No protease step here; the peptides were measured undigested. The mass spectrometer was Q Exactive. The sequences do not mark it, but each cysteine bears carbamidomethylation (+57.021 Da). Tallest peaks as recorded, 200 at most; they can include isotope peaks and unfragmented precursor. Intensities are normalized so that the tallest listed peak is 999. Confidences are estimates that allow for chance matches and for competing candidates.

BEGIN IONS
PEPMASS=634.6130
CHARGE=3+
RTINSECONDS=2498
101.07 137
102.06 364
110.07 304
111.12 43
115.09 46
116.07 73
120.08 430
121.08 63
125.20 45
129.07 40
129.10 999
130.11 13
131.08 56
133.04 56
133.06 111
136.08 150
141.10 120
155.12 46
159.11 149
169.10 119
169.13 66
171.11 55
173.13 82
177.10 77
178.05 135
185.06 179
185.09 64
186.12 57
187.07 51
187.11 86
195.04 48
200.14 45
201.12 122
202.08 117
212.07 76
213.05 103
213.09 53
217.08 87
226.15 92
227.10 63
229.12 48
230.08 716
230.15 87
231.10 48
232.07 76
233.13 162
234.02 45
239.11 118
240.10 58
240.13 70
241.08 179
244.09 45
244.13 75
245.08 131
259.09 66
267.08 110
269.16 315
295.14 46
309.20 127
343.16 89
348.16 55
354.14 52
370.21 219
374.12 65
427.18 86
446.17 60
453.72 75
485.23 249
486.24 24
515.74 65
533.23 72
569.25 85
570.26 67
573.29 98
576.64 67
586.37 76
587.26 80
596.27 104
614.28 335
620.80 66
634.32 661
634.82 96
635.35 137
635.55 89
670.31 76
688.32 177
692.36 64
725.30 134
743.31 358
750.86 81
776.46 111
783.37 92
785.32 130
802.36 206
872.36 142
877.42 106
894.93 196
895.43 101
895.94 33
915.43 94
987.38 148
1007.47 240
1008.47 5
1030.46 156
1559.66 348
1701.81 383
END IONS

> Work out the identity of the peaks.
269.16 (y2 +HL), 370.21 (y3 +T), 485.23 (y4 +D), 614.28 (y5 +E), 743.31 (y6 +E), 872.36 (y7 +E), 987.38 (y8 +D), 1559.66 (y13), 230.08 (b2 +DN), 343.16 (b3 +L), 802.36 (b7), 915.43 (b8 +L), 1030.46 (b9 +D), 515.74 (b9²⁺), 596.27 (y5-H2O), 725.30 (y6-H2O), 212.07 (b2-H2O), 213.05 (b2-NH3), 427.18 (b4-NH3), 670.31 (b6-NH3), 785.32 (b7-NH3), 202.08 (a2), 354.14 (int. DTH), 374.12 (int. DEE), 102.06 (imm(E)), 110.07 (imm(H)), 486.24 (y4+i)

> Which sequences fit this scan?
DNLTKDDLDEEEDTHL - 99%

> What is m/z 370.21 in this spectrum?
The ion y3 accounts for m/z 370.21: the last 3 residues (THL), charge 1+.